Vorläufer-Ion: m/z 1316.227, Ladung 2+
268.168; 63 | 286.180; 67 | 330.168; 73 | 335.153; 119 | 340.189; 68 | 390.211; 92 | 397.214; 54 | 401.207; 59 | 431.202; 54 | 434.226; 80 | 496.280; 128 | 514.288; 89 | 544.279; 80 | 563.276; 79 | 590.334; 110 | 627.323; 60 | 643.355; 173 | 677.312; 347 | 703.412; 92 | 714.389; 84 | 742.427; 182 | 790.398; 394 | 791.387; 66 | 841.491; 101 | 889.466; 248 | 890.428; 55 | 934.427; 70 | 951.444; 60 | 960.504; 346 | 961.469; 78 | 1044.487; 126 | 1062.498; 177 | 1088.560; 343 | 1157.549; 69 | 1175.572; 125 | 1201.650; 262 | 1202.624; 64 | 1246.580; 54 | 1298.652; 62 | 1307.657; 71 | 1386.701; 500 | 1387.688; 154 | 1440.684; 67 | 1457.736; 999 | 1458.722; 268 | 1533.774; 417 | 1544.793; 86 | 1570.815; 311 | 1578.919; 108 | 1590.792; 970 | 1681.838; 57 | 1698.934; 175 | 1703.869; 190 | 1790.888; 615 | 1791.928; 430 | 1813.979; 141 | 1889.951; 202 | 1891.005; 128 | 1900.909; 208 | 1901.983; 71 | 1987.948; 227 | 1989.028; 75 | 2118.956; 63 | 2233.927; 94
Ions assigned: 390.211 y4 | 590.334 y6 | 703.412 y7 | 1533.774 y14 | 1590.792 y15 | 1703.869 y16 | 742.427 b7 | 841.491 b8
Likeliest peptide: VVFGPELVSLGPEEQFTVLSLSAGR, 0.75; alternatively another sequence or form, 0.25
Precursor neutral mass: 2630.439 Da

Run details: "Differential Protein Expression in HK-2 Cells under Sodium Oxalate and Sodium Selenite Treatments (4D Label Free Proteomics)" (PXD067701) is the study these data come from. Sample origin: Homo sapiens. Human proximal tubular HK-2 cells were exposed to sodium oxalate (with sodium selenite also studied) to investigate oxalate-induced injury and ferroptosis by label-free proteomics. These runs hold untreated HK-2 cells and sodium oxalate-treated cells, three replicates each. Recorded for this sample: strain: HK-2; material: cells; treatment: sodium oxalate. Protease: trypsin. Acquisition: HCD on Q Exactive.